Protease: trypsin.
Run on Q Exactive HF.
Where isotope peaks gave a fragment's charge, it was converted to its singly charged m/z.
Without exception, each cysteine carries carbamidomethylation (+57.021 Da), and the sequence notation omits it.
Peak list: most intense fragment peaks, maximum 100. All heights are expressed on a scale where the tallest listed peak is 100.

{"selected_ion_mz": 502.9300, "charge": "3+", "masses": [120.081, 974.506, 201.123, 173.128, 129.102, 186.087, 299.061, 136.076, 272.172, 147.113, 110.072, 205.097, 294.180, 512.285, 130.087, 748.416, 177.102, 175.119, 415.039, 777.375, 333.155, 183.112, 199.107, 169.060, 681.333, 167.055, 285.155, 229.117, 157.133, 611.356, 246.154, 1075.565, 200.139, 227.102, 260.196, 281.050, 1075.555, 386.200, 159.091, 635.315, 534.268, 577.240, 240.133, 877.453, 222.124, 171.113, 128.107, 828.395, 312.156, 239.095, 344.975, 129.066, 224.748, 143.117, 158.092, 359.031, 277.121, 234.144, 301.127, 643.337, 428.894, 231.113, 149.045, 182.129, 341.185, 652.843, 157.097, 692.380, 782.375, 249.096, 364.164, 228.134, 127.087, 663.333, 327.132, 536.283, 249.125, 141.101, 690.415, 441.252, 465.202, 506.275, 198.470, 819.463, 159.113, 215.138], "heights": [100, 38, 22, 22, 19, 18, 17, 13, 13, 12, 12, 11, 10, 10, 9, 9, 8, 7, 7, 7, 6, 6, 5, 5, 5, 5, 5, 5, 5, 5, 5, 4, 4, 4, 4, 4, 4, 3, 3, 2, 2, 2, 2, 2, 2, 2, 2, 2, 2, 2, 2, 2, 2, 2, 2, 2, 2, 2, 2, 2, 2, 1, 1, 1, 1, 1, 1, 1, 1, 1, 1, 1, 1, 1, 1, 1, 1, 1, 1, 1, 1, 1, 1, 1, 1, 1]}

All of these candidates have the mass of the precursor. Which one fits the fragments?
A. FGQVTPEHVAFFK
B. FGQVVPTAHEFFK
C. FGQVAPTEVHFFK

Answer: A
Matched b and y ions: 11 for A, 6 for B and 6 for C.

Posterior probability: 0.99
What each peak is:
- 147.113: y1
- 294.180: y2
- 441.252: y3
- 512.285: y4
- 611.356: y5
- 748.416: y6
- 877.453: y7
- 974.506: y8
- 1075.555: y9
- 205.097: b2
- 333.155: b3
- 129.102: y1-H2O
- 130.087: y1-NH3
- 643.337: y11-NH3²⁺
- 177.102: a2
- 143.117: internal VA-CO
- 158.092: internal GQ-CO
- 171.113: internal VA
- 173.128: internal VT-CO
- 183.112: internal VT-H2O
- 186.087: internal GQ
- 199.107: internal TP
- 200.139: internal QV-CO
- 201.123: internal VT
- 227.102: internal PE
- 228.134: internal QV
- 285.155: internal GQV
- 364.164: internal PEH
- 386.200: internal GQVT
- 534.268: internal PEHVA
- 681.333: internal PEHVAF
- 110.072: H immonium
- 120.081: F immonium